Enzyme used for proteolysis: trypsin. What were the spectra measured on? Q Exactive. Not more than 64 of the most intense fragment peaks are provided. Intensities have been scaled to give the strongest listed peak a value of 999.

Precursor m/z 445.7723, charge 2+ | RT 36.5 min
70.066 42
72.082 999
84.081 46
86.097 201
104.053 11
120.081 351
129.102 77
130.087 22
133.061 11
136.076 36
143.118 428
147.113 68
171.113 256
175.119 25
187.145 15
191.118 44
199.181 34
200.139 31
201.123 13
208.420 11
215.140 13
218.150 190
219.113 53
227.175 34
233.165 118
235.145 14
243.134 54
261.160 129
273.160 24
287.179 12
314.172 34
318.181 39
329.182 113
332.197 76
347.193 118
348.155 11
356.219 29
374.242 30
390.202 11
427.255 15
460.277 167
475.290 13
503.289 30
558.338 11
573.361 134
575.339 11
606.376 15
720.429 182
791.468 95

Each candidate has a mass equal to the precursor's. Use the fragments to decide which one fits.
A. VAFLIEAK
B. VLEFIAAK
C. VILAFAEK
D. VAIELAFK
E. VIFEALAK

A
Looking at matched b and y ions, we get 9 for A, 3 for B, 3 for C, 4 for D and 3 for E.

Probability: 99%
Peak labels: {"y1": 147.113, "y2": 218.150, "y3": 347.193, "y4": 460.277, "y5": 573.361, "y6": 720.429, "y7": 791.468, "b2": 171.113, "b3": 318.181, "y1-18": 129.102, "y1-17": 130.087, "y2-18": 200.139, "y2-17": 201.123, "y3-18": 329.182, "a2": 143.118, "int. AF-28": 191.118, "int. LI-28": 199.181, "int. IE-28": 215.140, "int. AF": 219.113, "int. LI": 227.175, "int. FL-28": 233.165, "int. IE": 243.134, "int. FL": 261.160, "int. IEA": 314.172, "int. AFL": 332.197, "int. LIE": 356.219, "int. FLI": 374.242, "int. LIEA": 427.255, "int. FLIE": 503.289, "imm. V": 72.082, "imm. K-17": 84.081, "imm. L/I": 86.097, "imm. F": 120.081}